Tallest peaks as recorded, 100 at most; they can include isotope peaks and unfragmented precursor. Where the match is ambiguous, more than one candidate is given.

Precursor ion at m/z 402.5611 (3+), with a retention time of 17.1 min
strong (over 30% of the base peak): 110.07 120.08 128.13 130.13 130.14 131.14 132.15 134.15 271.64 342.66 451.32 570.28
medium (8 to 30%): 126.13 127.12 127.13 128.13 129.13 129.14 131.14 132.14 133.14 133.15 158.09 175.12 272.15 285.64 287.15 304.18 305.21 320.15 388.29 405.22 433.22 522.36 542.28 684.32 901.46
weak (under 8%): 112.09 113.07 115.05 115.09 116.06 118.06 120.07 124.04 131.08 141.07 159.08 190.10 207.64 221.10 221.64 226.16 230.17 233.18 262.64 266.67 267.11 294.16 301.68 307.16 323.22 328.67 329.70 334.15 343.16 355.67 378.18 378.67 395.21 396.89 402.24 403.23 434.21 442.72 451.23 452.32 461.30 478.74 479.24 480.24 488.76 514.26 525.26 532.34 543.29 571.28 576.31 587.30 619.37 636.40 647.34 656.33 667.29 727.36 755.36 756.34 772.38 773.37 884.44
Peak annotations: y1 +K(+304.21) 451.32, y1^2 226.16, y2 +A 522.36, y3 +N 636.40, b2 +FR 304.18, b3 +E 433.22, b4 +H 570.28, b4^2 285.64, b5 +N 684.32, b5^2 342.66, b6 +A 755.36, b6^2 378.18, y3-17 619.37, b2-17 287.15, b5-17 667.29, b5-17^2 334.15, a3 405.22, a4 542.28, a5 656.33, a6 727.36, prec-17^3 396.89, int. EH 267.11, Imm-H 110.07, Imm-R-17 112.09, Imm-F 120.08, tag ion 305.21, reporter ion 126.13, reporter ion 127.12, reporter ion 127.13, reporter ion 128.13, reporter ion 128.13, reporter ion 129.13, reporter ion 129.14, reporter ion 130.13, reporter ion 130.14, reporter ion 131.14, reporter ion 131.14, reporter ion 132.14, reporter ion 132.15, reporter ion 133.14, reporter ion 133.15, reporter ion 134.15, y1 isotope 452.32, a4 isotope 543.29, b4 isotope 571.28
Peptide call: FREHNAK(+304.21) - fairly high
Elemental formula: C47[13C]7H85N15[15N]2O14; Mass error: -1.9 ppm; Cleavages seen: 5 of 6; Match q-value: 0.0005; Protein: Apolipoprotein B-100 (APOB, P04114); Species: Homo sapiens; Order not fixed by the main ion series: F1-R2

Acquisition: The specimen is from Homo sapiens. The enzyme used for digestion was trypsin. The spectra come from Orbitrap Exploris 480, and fragmentation was by HCD.